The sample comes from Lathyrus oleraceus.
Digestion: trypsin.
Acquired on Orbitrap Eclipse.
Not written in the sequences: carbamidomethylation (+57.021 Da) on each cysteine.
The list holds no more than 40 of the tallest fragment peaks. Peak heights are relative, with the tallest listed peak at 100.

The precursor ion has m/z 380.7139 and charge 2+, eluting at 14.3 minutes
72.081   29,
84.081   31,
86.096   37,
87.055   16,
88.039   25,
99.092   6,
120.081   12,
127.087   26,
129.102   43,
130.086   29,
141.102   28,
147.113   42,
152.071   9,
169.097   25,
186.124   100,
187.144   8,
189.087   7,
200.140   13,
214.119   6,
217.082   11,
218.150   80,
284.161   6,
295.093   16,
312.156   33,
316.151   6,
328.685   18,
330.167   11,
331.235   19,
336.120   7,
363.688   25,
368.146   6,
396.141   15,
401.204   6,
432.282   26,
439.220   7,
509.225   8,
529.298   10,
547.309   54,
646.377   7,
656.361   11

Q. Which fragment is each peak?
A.
72.081,V immonium
84.081,K-NH3 immonium
86.096,L/I immonium
87.055,a1
88.039,D immonium
129.102,y1-H2O
130.086,y1-NH3
147.113,y1
186.124,a2
189.087,int(DT-CO)
200.140,y2-H2O
214.119,b2
217.082,int(DT)
218.150,y2
312.156,int(DTI-H2O)
316.151,int(VDT)
330.167,int(DTI)
331.235,y3
401.204,int(DTIA)
432.282,y4
529.298,y5-H2O
547.309,y5
646.377,y6

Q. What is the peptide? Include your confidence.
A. NVDTIAK (prob. 99%)

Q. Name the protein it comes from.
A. ATP synthase subunit O, mitochondrial (KIW84_055786, A0A9D5AKD5, Pisum sativum), residues 147 to 153.

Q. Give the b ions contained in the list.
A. b2.